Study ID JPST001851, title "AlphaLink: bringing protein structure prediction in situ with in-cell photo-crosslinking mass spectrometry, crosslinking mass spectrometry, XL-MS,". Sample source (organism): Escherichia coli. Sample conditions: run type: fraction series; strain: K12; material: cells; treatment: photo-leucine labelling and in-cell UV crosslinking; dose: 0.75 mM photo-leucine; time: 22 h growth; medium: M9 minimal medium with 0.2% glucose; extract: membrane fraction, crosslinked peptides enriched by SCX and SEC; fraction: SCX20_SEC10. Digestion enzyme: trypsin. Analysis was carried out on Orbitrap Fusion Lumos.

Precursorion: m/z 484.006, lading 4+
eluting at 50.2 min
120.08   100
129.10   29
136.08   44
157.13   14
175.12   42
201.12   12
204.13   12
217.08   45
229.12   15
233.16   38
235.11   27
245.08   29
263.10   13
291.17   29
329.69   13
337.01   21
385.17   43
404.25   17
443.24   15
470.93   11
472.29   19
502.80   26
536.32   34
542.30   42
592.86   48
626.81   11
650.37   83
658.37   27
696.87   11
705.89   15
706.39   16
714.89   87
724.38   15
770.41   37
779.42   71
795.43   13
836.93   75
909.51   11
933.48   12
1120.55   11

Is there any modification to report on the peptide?
The answer is no.

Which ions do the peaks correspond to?
175.12 -> y_1 +R; 472.29 -> y_7++; 536.32 -> y_8++ +Q; 592.86 -> y_9++ +I; 650.37 -> y_10++ +D; 714.89 -> y_11++ +E; 779.42 -> y_12++ +E; 836.93 -> y_13++ +D; 705.89 -> y_11-H2O++; 770.41 -> y_12-H2O++; 233.16 -> a_2; 201.12 -> internal DI-CO; 217.08 -> internal DE-CO; 229.12 -> internal DI; 235.11 -> internal FD-CO; 245.08 -> internal DE; 263.10 -> internal FD; 120.08 -> F immonium; 706.39 -> y_11-H2O++ iso1

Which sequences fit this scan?
LFDEEDIQRIEEIKR
Chance of being right: 99%

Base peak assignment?
m/z: 120.08 | Ion: F immonium | Description: the immonium ion of phenylalanine